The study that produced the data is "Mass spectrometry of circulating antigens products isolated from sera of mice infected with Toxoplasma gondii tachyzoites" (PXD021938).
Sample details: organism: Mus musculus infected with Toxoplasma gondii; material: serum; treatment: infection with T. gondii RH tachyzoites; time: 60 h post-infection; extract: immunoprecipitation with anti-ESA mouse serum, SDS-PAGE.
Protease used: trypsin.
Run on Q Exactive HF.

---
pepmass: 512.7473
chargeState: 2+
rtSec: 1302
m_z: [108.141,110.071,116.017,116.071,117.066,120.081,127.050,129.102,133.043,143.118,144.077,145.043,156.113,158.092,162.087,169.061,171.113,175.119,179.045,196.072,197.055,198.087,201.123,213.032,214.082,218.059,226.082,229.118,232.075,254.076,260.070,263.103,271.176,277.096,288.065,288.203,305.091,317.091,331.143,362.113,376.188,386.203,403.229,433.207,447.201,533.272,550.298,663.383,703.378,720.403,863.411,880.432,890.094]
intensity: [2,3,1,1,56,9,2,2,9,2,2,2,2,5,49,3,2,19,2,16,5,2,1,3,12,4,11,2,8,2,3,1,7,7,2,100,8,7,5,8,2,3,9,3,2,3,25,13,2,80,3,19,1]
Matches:
1. [+57.0215]-SC[+57.0215]GLFDLR, 0.85
Modifications: carbamidomethylation on the N-terminus and carbamidomethylation on C2
Chemical formula: C43H69N13O14S
Precursor error: -0.7 ppm
Intensity explained: 74%
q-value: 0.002
Precursor neutral mass: 1023.480 Da
Order not shown by the fragments: none
Peak identities: 288.203 is y2; 720.403 is y6; 117.066 is a1; 550.298 is y4; 175.119 is y1; 880.432 is y7; 663.383 is y5; 403.229 is y3; 133.043 is imm C(cam); 120.081 is imm F; 305.091 is b2; 362.113 is b3; 277.096 is a2; 271.176 is y2-NH3; 158.092 is y1-NH3; 331.143 is internal-C[+57.0215]GL; 218.059 is internal-C[+57.0215]G; 863.411 is y7-NH3; 433.207 is internal-GLFD; 386.203 is y3-NH3; 533.272 is y4-NH3; 143.118 is internal-GL-CO; 171.113 is internal-GL; 703.378 is y6-NH3; 376.188 is internal-LFD; 229.118 is internal-DL; 263.103 is internal-FD; 201.123 is internal-DL-CO